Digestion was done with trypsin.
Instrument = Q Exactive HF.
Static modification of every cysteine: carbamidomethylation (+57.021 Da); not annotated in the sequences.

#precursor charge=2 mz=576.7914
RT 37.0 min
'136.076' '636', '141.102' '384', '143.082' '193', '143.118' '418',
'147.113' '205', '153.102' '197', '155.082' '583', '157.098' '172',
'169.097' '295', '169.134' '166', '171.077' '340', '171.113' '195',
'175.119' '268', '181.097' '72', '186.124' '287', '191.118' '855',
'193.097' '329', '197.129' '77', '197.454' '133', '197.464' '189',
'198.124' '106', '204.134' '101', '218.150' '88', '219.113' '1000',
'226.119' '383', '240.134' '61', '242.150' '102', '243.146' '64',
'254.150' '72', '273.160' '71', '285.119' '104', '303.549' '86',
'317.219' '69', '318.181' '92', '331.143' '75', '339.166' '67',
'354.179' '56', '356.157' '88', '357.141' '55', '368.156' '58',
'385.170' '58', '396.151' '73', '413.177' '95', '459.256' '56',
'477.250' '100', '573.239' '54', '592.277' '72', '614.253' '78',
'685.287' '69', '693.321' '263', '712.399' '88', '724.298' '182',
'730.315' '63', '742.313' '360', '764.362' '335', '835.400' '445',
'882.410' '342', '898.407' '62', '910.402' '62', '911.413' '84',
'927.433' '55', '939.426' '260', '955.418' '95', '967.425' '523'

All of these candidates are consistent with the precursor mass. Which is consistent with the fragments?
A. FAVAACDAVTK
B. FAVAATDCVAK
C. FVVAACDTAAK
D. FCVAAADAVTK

B = FAVAATDCVAK. Series b and y, matched ions: 6 for A, 10 for B, 2 for C and 1 for D.

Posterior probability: 99%
Peak assignments:
ion	m/z
y1	147.11
a2	191.12
y2	218.15
b2	219.11
int(AVA)	242.15
y3	317.22
b3	318.18
int(CVA)	331.14
y4	477.25
y5	592.28
y6	693.32
y7	764.36
y8	835.40